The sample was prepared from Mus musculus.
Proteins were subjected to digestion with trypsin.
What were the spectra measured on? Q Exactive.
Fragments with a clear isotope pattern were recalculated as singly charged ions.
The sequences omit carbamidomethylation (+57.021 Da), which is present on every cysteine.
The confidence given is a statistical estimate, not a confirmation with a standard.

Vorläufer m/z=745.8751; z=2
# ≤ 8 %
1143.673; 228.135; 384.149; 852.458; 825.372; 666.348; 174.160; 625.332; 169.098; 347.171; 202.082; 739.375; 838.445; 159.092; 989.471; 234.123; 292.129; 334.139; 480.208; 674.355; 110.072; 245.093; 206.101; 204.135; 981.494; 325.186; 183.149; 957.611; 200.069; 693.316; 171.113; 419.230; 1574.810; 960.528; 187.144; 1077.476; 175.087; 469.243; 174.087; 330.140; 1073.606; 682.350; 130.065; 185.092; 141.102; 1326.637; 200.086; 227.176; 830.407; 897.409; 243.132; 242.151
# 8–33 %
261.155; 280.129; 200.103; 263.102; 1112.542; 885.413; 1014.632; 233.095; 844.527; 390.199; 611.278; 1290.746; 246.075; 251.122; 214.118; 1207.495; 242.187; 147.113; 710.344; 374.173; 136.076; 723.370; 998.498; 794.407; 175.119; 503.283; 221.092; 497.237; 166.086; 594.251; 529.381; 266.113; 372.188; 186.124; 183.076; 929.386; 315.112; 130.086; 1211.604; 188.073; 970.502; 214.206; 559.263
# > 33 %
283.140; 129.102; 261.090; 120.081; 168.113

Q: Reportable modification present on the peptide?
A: None to report.

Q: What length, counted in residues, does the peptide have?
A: Number of residues: 13.

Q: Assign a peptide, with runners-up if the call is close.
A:
- MELKPGDNLNVNF - good

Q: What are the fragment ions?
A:
mz,ion
120.081,immonium F
166.086,y1
233.095,a2
261.090,b2
263.102,y2-NH3
280.129,y2
374.173,b3
384.149,int(PGDN)
497.237,int(PGDNL)
611.278,int(PGDNLN)
885.413,b8
970.502,a9
989.471,y9
998.498,b9
1112.542,b10
1211.604,b11

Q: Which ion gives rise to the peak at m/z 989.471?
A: You are looking at y9 at m/z 989.471, which corresponds to the last 9 residues (PGDNLNVNF), charge 1+.